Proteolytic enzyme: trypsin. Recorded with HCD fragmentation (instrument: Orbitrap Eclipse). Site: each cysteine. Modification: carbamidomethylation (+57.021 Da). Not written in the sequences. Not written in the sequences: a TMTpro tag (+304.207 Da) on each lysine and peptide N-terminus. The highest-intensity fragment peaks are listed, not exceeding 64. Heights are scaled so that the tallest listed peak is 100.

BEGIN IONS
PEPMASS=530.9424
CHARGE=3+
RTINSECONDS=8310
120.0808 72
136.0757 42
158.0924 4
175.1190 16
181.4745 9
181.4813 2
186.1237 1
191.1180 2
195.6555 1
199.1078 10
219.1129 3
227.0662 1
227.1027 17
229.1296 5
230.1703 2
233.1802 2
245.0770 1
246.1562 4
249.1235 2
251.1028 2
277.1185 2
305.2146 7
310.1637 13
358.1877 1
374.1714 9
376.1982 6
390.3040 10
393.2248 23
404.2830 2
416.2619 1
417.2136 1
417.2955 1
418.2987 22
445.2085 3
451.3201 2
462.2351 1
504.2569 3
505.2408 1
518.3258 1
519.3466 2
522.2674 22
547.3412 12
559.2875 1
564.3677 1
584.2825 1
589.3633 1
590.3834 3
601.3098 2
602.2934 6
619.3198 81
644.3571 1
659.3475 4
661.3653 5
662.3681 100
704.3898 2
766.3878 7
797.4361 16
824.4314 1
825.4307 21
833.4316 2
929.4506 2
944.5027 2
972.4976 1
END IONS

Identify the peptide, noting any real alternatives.
IEDYFPEFAR
Assignment confidence: confident
Runners-up: none in contention

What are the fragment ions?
{"120.08": "immonium F", "136.08": "immonium Y", "158.09": "y1-NH3", "175.12": "y1", "191.12": "FA-CO internal", "199.11": "PE-CO internal", "219.11": "FA internal", "227.07": "ED-H2O internal", "227.10": "PE internal", "229.13": "y2-NH3", "245.08": "ED internal", "246.16": "y2", "249.12": "EF-CO internal", "277.12": "EF internal", "305.21": "intact tag", "310.16": "y5^2+", "374.17": "FPE internal", "376.20": "y3-NH3", "390.30": "a1", "393.22": "y3", "418.30": "b1", "445.21": "PEFA internal", "504.26": "y4-H2O", "505.24": "y4-NH3", "519.35": "a2", "522.27": "y4", "547.34": "b2", "601.31": "y5-H2O", "602.29": "y5-NH3", "619.32": "y5", "644.36": "b3-H2O", "662.37": "b3", "766.39": "y6", "797.44": "a4", "825.43": "b4", "929.45": "y7", "944.50": "a5", "972.50": "b5"}

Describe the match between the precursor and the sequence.
Computed m/z 530.9423, giving +0.2 ppm error.

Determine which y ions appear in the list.
y1, y2, y3, y4, y5, y6 and y7.

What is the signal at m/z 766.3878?
The peak at m/z 766.3878 is y6: the last 6 residues (FPEFAR), charge 1+.